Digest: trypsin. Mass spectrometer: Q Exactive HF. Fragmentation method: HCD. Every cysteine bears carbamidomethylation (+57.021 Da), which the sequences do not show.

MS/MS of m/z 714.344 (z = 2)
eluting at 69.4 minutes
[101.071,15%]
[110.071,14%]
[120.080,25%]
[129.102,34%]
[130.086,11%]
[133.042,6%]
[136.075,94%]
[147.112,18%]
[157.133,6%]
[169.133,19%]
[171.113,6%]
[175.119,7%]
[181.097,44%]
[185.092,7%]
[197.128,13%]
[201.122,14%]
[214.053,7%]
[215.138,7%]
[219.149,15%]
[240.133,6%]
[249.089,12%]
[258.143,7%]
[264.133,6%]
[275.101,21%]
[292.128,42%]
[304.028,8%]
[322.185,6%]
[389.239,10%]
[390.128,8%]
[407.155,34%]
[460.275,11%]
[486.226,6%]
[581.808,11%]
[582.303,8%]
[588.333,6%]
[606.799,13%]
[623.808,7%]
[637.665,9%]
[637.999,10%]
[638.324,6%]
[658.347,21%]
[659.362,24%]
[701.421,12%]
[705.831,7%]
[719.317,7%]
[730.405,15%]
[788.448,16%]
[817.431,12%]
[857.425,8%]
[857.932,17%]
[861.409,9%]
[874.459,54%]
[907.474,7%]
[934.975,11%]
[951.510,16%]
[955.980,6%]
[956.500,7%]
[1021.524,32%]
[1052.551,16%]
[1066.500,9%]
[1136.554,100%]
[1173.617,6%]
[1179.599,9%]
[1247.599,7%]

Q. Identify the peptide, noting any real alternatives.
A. YQDFGSAAQALEK
Conf.: confident, 99%

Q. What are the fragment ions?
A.
y1 147.112
y3 389.239
y4 460.275
y5 588.333
y7 730.405
y8 817.431
y9 874.459
y10 1021.524
y11 1136.554
b2 292.128
b3 407.155
y1-18 129.102
y1-17 130.086
y2-18 258.143
y9-17 857.425
y12-18(2+) 623.808
b2-17 275.101
b3-17 390.128
a2 264.133
prec-17(2+) 705.831
Imm-Q 101.071
Imm-F 120.080
Imm-Y 136.075
Apparently also in the isolation window: VFQTYSPTVASVK [z=2] - y7 701.421, y8 788.448, y9 951.510, y10 1052.551